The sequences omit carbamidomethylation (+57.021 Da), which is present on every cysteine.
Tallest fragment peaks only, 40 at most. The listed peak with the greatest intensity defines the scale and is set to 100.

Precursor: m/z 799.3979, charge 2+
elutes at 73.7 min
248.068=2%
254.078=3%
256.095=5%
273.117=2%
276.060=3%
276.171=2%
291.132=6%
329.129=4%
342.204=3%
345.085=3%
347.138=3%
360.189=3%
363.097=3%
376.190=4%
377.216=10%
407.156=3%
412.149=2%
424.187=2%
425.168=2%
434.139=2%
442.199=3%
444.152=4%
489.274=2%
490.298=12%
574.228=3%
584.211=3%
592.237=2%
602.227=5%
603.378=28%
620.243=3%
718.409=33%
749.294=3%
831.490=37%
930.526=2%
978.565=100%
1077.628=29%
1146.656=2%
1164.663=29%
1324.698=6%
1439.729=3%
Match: GTDCSVFIDILTTR [high, 99%]
Modified residues: only the fixed ones | Chemical formula: C68H112N18O24S | Calculated monoisotopic mass: 1596.7818 Da | Share of listed intensity explained: 89% | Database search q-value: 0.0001 | Neutral mass: 1596.781 Da
Ions assigned: b3-18 at 256.095, y2 at 276.171, CSV-18 internal at 329.129, IDI internal at 342.204, DCS-18 internal at 345.085, CSV internal at 347.138, y3-17 at 360.189, DCS internal at 363.097, FID internal at 376.190, y3 at 377.216, b4 at 434.139, FIDI internal at 489.274, y4 at 490.298, b6-18 at 602.227, y5 at 603.378, b6 at 620.243, y6 at 718.409, b7-18 at 749.294, y7 at 831.490, y8 at 978.565, y9 at 1077.628, y10-18 at 1146.656, y10 at 1164.663, y11 at 1324.698, y12 at 1439.729

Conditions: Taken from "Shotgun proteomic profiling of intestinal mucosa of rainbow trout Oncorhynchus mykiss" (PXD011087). The sample comes from Oncorhynchus mykiss. Experimental condition: material: posterior intestinal mucosa; treatment: mock exposure (sterile tryptic soya broth); time: 3 days post exposure; extract: FASP tryptic digest. Proteins were subjected to digestion with trypsin. Instrument used: TripleTOF 5600.